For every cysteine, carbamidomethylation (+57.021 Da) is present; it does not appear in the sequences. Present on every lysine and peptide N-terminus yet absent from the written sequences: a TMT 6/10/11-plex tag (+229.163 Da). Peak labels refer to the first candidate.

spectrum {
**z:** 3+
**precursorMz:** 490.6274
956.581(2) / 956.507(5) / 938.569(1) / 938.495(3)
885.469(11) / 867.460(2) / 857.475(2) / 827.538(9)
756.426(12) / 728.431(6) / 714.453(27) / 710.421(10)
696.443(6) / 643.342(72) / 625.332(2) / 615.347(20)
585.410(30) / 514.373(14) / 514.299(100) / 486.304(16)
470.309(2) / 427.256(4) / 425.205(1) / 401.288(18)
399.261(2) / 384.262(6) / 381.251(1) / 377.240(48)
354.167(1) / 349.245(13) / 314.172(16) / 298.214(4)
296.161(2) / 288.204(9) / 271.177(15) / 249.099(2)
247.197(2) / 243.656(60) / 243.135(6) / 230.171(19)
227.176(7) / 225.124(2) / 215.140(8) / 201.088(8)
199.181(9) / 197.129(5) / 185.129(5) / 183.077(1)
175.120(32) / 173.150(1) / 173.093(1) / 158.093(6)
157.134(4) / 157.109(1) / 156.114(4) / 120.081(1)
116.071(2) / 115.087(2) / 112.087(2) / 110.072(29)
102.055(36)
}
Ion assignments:
102.055: imm(E)
110.072: imm(H)
112.087: imm(R-NH3)
120.081: imm(F)
157.109: y1-H2O
157.134: internal AI-CO
158.093: y1-NH3
173.093: internal EA-CO
175.120: y1
183.077: internal EA-H2O
185.129: internal AI
199.181: internal II-CO
201.088: internal EA
215.140: internal EL-CO
225.124: internal EL-H2O
227.176: internal II
230.171: whole tag
243.135: internal EL
271.177: y2-NH3
288.204: y2
296.161: internal LEA-H2O
298.214: internal AII
314.172: internal LEA
349.245: a1
377.240: b1
384.262: y3-NH3
401.288: y3
427.256: internal LEAI
486.304: a2
514.299: b2
514.373: y4
585.410: y5
615.347: a3
625.332: b3-H2O
643.342: b3
696.443: y6-H2O
714.453: y6
728.431: a4
756.426: b4
827.538: y7
857.475: a5
867.460: b5-H2O
885.469: b5
938.495: b6-H2O
938.569: y8-H2O
956.507: b6
956.581: y8
Candidate: FHELEAIILR (very high, 99%)
PTMs: only the fixed ones
Chemical formula: C66[13C]4H113N16[15N]O17
Theoretical neutral mass: 1468.8605 Da
Mass error: -0.1 ppm
Matched intensity: 87%
Species: Homo sapiens
Observed mass: 1468.860 Da

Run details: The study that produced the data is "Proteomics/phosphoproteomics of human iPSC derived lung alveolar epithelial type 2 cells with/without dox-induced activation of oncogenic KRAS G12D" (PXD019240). The sample was taken from Homo sapiens. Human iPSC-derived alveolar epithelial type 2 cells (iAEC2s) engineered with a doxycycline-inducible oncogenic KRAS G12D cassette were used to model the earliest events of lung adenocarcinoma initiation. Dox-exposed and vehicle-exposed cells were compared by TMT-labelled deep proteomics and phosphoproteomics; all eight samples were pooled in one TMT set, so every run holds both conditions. Sample details: strain: iPSC line with NKX2-1 GFP and SFTPC tdTomato reporters; material: iPSC-derived alveolar epithelial type 2 cells; genotype: doxycycline-inducible KRAS G12D in AAVS1; extract: whole proteome; tmt mix: doxycycline vs vehicle. Digestion protease: trypsin. Spectrometer: Q Exactive HF-X. The peak lists were processed by MaxQuant, which moves fragments of known charge to their 1+ m/z.